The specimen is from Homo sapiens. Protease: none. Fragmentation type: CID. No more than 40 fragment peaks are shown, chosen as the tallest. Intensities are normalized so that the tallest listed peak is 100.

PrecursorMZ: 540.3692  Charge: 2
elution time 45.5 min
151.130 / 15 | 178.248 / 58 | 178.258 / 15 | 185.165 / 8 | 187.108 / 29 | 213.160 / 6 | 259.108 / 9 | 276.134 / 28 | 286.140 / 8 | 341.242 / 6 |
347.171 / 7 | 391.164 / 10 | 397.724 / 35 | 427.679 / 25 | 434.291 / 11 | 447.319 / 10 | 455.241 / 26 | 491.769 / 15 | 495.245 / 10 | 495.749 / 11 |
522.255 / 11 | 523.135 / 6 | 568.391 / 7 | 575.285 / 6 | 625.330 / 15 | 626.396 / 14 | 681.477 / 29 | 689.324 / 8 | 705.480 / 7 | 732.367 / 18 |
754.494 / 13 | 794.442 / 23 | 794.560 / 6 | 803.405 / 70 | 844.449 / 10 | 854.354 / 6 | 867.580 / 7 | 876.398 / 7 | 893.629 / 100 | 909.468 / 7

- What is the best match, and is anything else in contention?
  VLLKARLVPA - secure

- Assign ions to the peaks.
  y2 (187.108) | y6 (626.396) | y7 (754.494) | y8 (867.580) | y8^2 (434.291) | b2 (213.160) | b6 (681.477) | b6^2 (341.242) | b7 (794.560) | b8 (893.629) | b8^2 (447.319) | a2 (185.165)
Probable co-eluting peptide: GLDPNKPPEL/2 at m/z 540.29, with b3 (286.140) | b6 (625.330) | y7 (794.442) | y8 (909.468)